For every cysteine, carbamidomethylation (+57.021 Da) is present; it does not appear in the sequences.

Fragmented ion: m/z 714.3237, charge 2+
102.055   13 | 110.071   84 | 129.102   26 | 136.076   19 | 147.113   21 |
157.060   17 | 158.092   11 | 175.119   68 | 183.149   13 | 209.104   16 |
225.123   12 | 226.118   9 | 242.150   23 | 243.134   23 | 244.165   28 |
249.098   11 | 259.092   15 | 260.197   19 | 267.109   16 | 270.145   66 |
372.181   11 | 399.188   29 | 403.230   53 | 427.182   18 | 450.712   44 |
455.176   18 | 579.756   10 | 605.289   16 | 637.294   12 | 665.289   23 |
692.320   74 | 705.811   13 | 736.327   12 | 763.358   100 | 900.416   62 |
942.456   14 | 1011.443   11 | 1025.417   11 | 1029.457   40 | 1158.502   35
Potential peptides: {"(+42.01)-NIEEHASSDVER": "very strong, 99%"}
Molecular formula: C57H90N18O25 | Monoisotopic mass: 1426.6325 Da | Intensity explained: 82% | Cleavages seen: 9 of 11 | Species: Homo sapiens | Precursor neutral mass: 1426.633 Da
Peak labels: [(102.055, "E immonium"), (110.071, "H immonium"), (157.060, "b1"), (158.092, "y1-NH3"), (175.119, "y1"), (209.104, "int. HA"), (225.123, "int. IE-H2O"), (242.150, "a2"), (243.134, "int. IE"), (249.098, "int. EH-H2O"), (259.092, "int. EE"), (267.109, "int. EH"), (270.145, "b2"), (399.188, "b3"), (403.230, "y3"), (450.712, "y8²⁺"), (579.756, "y10²⁺"), (605.289, "y5"), (637.294, "a5"), (665.289, "b5"), (692.320, "y6"), (705.811, "precursor-NH3²⁺"), (736.327, "b6"), (763.358, "y7"), (900.416, "y8"), (1011.443, "y9-H2O"), (1025.417, "b9"), (1029.457, "y9"), (1158.502, "y10")]

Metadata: This one is from Homo sapiens. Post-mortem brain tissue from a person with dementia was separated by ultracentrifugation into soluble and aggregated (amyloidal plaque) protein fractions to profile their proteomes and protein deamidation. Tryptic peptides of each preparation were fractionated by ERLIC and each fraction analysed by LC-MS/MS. Recorded for this sample: run type: fraction series; material: post-mortem brain tissue; clinical group: dementia; fraction: ERLIC fraction 13. Protease: trypsin. The spectra were recorded with HCD fragmentation.